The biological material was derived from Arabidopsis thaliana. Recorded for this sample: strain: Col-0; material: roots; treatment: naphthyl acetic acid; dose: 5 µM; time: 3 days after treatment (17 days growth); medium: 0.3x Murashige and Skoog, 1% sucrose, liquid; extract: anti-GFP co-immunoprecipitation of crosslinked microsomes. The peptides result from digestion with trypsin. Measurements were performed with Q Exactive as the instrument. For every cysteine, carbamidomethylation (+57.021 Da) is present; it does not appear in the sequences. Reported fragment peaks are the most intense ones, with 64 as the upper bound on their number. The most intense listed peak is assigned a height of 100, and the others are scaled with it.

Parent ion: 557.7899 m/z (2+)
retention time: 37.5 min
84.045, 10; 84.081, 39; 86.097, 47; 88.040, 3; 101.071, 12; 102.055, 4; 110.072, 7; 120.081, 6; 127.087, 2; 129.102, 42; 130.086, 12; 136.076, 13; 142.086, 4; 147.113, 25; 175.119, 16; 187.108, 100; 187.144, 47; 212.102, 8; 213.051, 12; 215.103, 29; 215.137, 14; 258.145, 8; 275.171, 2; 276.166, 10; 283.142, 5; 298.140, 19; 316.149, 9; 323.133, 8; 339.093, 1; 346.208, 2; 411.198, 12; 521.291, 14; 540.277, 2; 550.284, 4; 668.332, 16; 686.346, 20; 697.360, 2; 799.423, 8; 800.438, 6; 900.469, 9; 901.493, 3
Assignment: DVTIEPNAQK
How sure: 0.99
Chemical formula: C47H79N13O18
Precursor error: -1.2 ppm
Intensity explained: 82%
Backbone bonds with an ion: 6 of 9
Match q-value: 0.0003
From protein: Heavy metal-associated isoprenylated plant protein 25 (HIPP25, O49613)
Residues: 54-63
Organism: Arabidopsis thaliana
Matched peaks: {"a2+": 187.108, "L/I immonium": 86.097, "internal TI-CO": 187.144, "y1-H2O+": 129.102, "K-NH3 immonium": 84.081, "b2+": 215.103, "y1+": 147.113, "y6+": 686.346, "b3-H2O+": 298.140, "y6-H2O+": 668.332, "internal TI": 215.137, "y1-NH3+": 130.086, "internal PNAQ": 411.198, "Q immonium": 101.071, "E-H2O immonium": 84.045, "y8+": 900.469, "b3+": 316.149, "y7+": 799.423, "internal PN": 212.102, "y2-NH3+": 258.145, "internal PNA": 283.142, "E immonium": 102.055, "a1+": 88.040, "y3+": 346.208, "y2+": 275.171}